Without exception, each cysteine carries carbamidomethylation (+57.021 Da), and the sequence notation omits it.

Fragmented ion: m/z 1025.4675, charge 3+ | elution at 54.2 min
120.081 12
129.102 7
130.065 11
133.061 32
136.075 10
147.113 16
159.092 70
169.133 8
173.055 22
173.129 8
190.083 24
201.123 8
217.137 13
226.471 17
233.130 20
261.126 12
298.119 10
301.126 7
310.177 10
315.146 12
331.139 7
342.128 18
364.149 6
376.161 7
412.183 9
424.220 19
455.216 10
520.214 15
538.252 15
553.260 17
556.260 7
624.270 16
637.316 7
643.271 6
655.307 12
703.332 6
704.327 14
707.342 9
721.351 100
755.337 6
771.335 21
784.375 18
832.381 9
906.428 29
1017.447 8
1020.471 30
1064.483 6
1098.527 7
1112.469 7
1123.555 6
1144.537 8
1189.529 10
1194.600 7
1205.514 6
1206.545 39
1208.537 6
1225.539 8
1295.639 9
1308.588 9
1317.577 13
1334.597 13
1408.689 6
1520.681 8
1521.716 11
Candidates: {"M[+15.9949]ITDFFPEDITVEWQWNGQPAENYK": "firm, 99%"}
PTMs: oxidation on M1
Share of listed intensity explained: 65%
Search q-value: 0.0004
Peptide ends: one end was not made by the enzyme
Order not fixed by the main ion series: M1-I2, T3-F5, P7-D9, T11-E13, G18-Q19, P20-A21
Annotation: 147.113 is y1, 310.177 is y2, 424.220 is y3, 553.260 is y4, 721.351 is y6, 906.428 is y8, 1020.471 is y9, 1206.545 is y10, 1334.597 is y11, 1520.681 is y12, 261.126 is b2, 624.270 is b5, 771.335 is b6, 1112.469 is b9, 1225.539 is b10, 129.102 is y1-H2O, 703.332 is y6-H2O, 704.327 is y6-NH3, 832.381 is y7-NH3, 1189.529 is y10-NH3, 1317.577 is y11-NH3, 707.342 is b6-CH4SO, 1308.588 is b11-H2O, 233.130 is a2, 173.129 is int(TV-CO), 201.123 is int(TV), 301.126 is int(WN), 315.146 is int(WQ), 342.128 is int(PED), 364.149 is int(TDF), 412.183 is int(PAEN), 556.260 is int(PEDIT), 120.081 is immonium F, 136.075 is immonium Y, 159.092 is immonium W

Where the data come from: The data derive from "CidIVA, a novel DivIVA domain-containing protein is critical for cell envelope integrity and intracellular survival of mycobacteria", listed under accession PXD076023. Sample conditions: organism: Mycobacterium smegmatis; material: cell lysate immunoprecipitate; treatment: anti-FLAG pull-down; time: 12 h growth. Digestion was done with trypsin. The mass spectrometer used was orbitrap, with HCD as the fragmentation method.